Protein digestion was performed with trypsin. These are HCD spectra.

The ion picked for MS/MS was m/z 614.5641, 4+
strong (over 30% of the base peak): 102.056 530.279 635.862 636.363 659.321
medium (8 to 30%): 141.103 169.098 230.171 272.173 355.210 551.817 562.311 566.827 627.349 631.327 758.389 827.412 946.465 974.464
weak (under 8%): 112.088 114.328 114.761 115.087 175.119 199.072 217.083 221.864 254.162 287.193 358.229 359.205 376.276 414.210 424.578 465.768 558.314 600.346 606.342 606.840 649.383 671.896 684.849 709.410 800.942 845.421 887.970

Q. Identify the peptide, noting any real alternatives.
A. [TMT6plex]-GAGDEVSELPAPARS[Phospho]PPRSPR
Certainty: confident, 98%

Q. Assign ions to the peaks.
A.
- E immonium, 102.056
- R-17 immonium, 112.088
- internal PA-28, 141.103
- internal PA, 169.098
- y1, 175.119
- internal SE-18, 199.072
- internal SE, 217.083
- whole tag, 230.171
- y2-18, 254.162
- y2, 272.173
- b1, 287.193
- y6(2+), 355.210
- b2, 358.229
- y3, 359.205
- b4, 530.279
- y10-98(2+), 551.817
- a5, 631.327
- y12-98(2+), 635.862
- y12-98(2+) M+1, 636.363
- b5, 659.321
- y12(2+), 684.849
- y6, 709.410
- b6, 758.389
- b7-18, 827.412
- b7, 845.421
- a8, 946.465
- b8, 974.464

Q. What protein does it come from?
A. Voltage-dependent calcium channel beta subunit-associated regulatory protein (Cbarp, Q66L44), residues 506 to 526.

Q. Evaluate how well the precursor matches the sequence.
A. The expected m/z is 614.5628, making the error +2.2 ppm.